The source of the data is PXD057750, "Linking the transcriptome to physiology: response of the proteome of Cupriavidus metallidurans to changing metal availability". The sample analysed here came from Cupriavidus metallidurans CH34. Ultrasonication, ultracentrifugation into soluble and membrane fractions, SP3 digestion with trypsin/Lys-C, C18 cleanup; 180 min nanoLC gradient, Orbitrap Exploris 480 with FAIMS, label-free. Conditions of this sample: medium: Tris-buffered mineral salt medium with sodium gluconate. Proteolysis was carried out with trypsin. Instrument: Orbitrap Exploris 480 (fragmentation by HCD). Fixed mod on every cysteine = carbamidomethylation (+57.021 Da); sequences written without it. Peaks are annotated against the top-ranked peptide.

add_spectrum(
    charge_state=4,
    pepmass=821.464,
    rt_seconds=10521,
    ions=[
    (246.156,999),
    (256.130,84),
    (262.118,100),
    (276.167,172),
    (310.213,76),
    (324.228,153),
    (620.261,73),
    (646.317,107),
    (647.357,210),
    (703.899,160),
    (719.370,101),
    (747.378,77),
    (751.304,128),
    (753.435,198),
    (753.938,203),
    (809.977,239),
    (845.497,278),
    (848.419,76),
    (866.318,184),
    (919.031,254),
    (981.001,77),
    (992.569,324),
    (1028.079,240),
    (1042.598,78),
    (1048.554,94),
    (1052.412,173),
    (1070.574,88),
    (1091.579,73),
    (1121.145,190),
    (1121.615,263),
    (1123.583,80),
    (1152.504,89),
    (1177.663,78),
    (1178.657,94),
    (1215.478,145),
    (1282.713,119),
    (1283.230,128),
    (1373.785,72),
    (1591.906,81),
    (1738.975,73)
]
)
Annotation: 246.156 is y(2) +AR, 647.357 is y(11)^2, 703.899 is y(12)^2 +L, 753.435 is y(13)^2 +V, 809.977 is y(14)^2 +I, 845.497 is y(15)^2 +A, 919.031 is y(16)^2 +F, 992.569 is y(17)^2 +F, 1028.079 is y(18)^2 +A, 1177.663 is y(20)^2 +LW, 719.370 is b(7), 1042.598 is b(10) +PIL, 256.130 is b(3)-H2O, 262.118 is NF internal, 324.228 is LPI internal, 753.938 is y(13)^2 M+1
Proposed peptide: ATTANFLPILWAFFAIVLGMVFLRTKDAR
Certainty: 90%
Chemical formula: C158H244N38O36S; Bond coverage: 12 of 28; From protein: Cytochrome b (petB, Q1LIC5); Taxon: Cupriavidus metallidurans; Measured neutral mass: 3281.827 Da; Order not fixed by the main ion series: A1-L7, P8-I9, G19-D27, A28-R29